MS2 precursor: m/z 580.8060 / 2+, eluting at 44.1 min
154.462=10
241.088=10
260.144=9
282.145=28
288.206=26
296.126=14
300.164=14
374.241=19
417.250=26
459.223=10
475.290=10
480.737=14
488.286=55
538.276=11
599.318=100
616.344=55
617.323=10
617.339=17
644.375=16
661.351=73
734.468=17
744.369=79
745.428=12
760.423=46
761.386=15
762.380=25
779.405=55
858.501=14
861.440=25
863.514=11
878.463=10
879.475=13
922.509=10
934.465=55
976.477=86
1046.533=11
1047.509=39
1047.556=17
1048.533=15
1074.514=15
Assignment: no peptide assigned

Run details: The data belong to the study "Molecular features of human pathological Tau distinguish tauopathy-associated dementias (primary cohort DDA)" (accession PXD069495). The sample comes from Homo sapiens. Sample conditions: material: cerebral cortex; clinical group: Alzheimer disease; extract: sarkosyl-insoluble fraction. Digestion was done with trypsin. The instrument in this experiment was timsTOF Pro.